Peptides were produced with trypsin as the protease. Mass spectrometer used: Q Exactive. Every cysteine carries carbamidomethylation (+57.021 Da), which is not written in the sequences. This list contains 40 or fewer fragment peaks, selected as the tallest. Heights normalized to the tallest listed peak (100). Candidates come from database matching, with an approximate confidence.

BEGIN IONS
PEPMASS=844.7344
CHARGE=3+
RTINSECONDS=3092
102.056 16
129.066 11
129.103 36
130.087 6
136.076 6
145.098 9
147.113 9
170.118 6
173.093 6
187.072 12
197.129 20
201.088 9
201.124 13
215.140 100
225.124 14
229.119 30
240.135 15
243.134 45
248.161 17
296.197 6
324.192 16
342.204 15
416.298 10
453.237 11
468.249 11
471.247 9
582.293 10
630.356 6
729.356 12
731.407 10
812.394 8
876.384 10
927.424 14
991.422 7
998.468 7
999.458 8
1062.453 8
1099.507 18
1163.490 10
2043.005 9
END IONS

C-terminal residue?
K = lysine.

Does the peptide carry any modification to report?
Yes, the peptide has oxidation on M17.

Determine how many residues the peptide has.
The peptide is 23 residues long.

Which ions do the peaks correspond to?
147.113 y_1+, 248.161 y_2+, 468.249 y_4+, 582.293 y_5+, 729.356 y_6+, 876.384 y_7+, 991.422 y_8+, 1062.453 y_9+, 1163.490 y_10+, 243.134 b_2+, 342.204 b_3+, 471.247 b_4+, 129.103 y_1-H2O+, 130.087 y_1-NH3+, 812.394 y_7-CH4SO+, 927.424 y_8-CH4SO+, 1099.507 y_10-CH4SO+, 225.124 b_2-H2O+, 324.192 b_3-H2O+, 453.237 b_4-H2O+, 102.056 a_1+, 215.140 a_2+, 145.098 internal-TA-CO, 173.093 internal-TA, 187.072 internal-EG, 201.088 internal-AE, 201.124 internal-VT, 229.119 internal-VE, 136.076 imm. Y

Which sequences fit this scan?
EIVELAEKEGDGVTADM(+15.99)FNGYTK
Match probability: 0.99
Other candidates: n/a

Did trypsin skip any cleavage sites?
After K8; 1 in total.

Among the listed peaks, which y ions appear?
y1, y2, y4, y5, y6, y7, y8, y9 and y10.